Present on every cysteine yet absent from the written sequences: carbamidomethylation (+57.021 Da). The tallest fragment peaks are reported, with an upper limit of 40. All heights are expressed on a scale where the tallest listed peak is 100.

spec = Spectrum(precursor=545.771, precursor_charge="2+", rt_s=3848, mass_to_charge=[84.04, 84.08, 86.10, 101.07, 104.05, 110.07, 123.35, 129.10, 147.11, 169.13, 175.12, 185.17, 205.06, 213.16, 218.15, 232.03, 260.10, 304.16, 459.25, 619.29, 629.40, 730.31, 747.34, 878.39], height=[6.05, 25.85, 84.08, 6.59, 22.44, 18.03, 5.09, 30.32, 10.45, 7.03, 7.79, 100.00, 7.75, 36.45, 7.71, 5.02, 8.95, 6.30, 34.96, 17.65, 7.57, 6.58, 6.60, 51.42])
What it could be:
1. VIMQCPGSAK (0.99)
Modified residues: only the fixed ones
Chemical formula: C45H79N13O14S2
Monoisotopic mass: 1089.5311 Da
Share of listed intensity explained: 88%
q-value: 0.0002
Source protein: Protein kinase C-like 1 (tpa-1, P34722)
Protein positions: 211-220
Peaks accounted for:
a2: 185.17
immonium L/I: 86.10
y8: 878.39
b2: 213.16
y5: 459.25
y1-18: 129.10
immonium K-17: 84.08
immonium M: 104.05
y6: 619.29
y1: 147.11
int(MQ): 260.10
y2: 218.15
y7: 747.34
immonium Q: 101.07
y7-17: 730.31
immonium Q-17: 84.04

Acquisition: Sample organism: Caenorhabditis elegans. Conditions of this sample: material: whole animals, neuronal proteins labelled by TurboID; genotype: pkc-1(nj3) loss of function; pan-neuronal TurboID; time: young adult; extract: streptavidin-enriched proteins, total peptides. Enzyme used for proteolysis: trypsin. The instrument in this experiment was Q Exactive HF; ions were fragmented by HCD.